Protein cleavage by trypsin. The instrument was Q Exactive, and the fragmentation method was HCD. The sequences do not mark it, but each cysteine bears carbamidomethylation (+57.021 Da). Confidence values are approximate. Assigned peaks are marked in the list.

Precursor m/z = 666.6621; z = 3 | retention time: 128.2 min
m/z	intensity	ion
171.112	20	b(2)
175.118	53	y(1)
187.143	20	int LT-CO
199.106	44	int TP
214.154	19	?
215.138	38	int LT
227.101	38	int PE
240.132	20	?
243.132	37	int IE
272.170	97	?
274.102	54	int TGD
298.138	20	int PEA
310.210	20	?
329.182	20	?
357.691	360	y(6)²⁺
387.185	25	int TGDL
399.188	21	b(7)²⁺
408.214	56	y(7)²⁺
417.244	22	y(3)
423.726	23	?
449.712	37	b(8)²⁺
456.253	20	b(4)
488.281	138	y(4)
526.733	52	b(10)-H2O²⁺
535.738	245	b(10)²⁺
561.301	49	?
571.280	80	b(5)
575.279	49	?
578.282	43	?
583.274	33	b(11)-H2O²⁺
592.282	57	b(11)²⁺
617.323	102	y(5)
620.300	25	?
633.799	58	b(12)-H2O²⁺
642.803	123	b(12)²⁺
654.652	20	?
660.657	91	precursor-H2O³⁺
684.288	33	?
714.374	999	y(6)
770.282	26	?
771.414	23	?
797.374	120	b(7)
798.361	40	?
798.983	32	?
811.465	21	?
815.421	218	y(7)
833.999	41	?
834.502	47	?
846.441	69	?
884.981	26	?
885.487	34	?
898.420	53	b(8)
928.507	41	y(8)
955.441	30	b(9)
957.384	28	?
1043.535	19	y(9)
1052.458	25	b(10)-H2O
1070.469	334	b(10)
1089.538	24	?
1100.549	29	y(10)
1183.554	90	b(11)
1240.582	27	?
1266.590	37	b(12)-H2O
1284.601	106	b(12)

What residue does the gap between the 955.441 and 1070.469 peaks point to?
Observed 115.028, residue mass 115.027, matched to aspartate (D).

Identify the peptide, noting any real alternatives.
LGERDPETGDLTPEAIER
Match probability: 99%
Also possible: none

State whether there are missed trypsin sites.
Missed cleavage count: 1; located after R4.